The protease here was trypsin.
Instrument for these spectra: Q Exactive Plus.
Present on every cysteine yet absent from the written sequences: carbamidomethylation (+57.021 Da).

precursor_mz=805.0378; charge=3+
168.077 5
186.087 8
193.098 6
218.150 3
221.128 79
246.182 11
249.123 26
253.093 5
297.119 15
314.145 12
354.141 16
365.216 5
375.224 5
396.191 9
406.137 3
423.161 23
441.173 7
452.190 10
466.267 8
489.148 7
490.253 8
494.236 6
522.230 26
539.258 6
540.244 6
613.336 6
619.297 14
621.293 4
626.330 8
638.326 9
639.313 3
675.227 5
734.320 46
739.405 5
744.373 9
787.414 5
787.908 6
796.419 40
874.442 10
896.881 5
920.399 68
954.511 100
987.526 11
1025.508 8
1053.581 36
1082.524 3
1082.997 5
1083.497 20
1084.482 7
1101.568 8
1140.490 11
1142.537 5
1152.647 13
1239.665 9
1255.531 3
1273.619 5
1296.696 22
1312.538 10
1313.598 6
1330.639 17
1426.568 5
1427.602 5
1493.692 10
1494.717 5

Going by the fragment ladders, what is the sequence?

From precursor m/z 805.0378 and charge 3+, the neutral mass comes to 2412.092 Da.

y ladder as read from the C-terminus, with water plus a proton (19.018) as the base:
y2 246.182: +227.164 = a gap, perhaps K + V
y3 375.224: +129.042 = E
y4 490.253: +115.029 = D
y5 619.297: +129.044 = E
y6 734.320: +115.023 = D
y7 920.399: +186.079 = W
y9 1140.490: +220.091 = a gap, perhaps G + Y
y10 1255.531: +115.041 = D
y11 1312.538: +57.007 = G
y12 1426.568: +114.030 = N
The gap from the last y ion to the whole peptide (MH+) is 986.53, which corresponds to residues not identified by this step

b-ion series, N-terminus onward, starting at 1.007 (a proton):
b2 249.123: +248.116 = a gap, perhaps F + T
b3 396.191: +147.068 = F
b(n) 874.442: +478.251 = residues not identified by this step
b(n) 987.526: +113.084 = L/I
b(n) 1101.568: +114.042 = N
b(n) 1273.619: +172.051 = a gap, perhaps D + G
b(n) 1330.639: +57.020 = G
b(n) 1493.692: +163.053 = Y

Reading, N- to C-terminus: {248.116}F{478.251}LNGDGYWDEDE{227.164} (unresolved stretches are given as masses). L = Leu or Ile.

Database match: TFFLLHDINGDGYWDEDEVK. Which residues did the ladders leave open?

TF accounts for the 248.116 gap (calc. 248.116).
LLHD accounts for the 478.251 gap (calc. 478.254).
VK accounts for the 227.164 gap (calc. 227.163).
Total: 2412.091 Da calculated, 2412.092 Da from the precursor.

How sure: firm, 99%
Explained peaks: 221.13 a2, 246.18 y2, 249.12 b2, 253.09 internal-HD, 375.22 y3, 396.19 b3, 452.19 y7-NH3^2, 489.15 internal-DEDE, 490.25 y4, 619.30 y5, 734.32 y6, 874.44 b7, 920.40 y7, 987.53 b8, 1083.00 y18^2, 1084.48 b18^2, 1101.57 b9, 1140.49 y9, 1255.53 y10, 1273.62 b11, 1312.54 y11, 1313.60 b12-NH3, 1330.64 b12, 1426.57 y12, 1493.69 b13